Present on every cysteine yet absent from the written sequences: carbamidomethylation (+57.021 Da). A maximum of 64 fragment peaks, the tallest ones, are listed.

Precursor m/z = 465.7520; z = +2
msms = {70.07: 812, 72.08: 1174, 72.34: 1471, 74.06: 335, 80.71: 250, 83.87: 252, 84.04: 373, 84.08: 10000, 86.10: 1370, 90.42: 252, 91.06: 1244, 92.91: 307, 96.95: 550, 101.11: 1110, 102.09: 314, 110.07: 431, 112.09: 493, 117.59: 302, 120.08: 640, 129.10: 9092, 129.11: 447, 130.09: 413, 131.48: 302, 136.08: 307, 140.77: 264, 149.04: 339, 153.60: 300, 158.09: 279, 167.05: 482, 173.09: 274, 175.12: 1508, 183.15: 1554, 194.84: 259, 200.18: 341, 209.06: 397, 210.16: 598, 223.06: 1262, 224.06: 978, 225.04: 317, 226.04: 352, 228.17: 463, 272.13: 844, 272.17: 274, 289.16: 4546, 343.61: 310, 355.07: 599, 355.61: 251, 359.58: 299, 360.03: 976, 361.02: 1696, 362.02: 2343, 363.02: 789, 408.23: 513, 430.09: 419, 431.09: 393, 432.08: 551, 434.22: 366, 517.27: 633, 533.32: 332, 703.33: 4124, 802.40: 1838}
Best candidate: KVGEIDNR
Probability correct: 0.99
Modified residues: none | Error: -3.9 ppm | Explained intensity: 47% | Backbone bonds with an ion: 5 of 7 | From protein: Isocitrate dehydrogenase [NADP] (idh, A0A0K2G8E9) | Residues: 651-658 | Order not fixed by the main ion series: G3-E4, I5-D6
Marked peaks:
- immonium V, 72.08
- immonium E-H2O, 84.04
- immonium K-NH3, 84.08
- immonium L/I, 86.10
- a1, 101.11
- immonium R-NH3, 112.09
- immonium R, 129.11
- y1-NH3, 158.09
- y1, 175.12
- a2, 200.18
- b2-H2O, 210.16
- b2, 228.17
- y2-NH3, 272.13
- y2, 289.16
- y4, 517.27
- y6, 703.33
- y7, 802.40

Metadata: The material is from Nitrospira moscoviensis. Sample conditions: run type: fraction series; strain: M-1; genome: NZ_CP011801.1; material: cells; medium: NOB mineral salts medium with nitrite; setting: membrane bioreactor, steady state; extract: soluble protein fraction, high pH reversed-phase fractionated; fraction: high pH fraction 8. The digestion used trypsin. Tandem mass spectra were obtained on Q Exactive.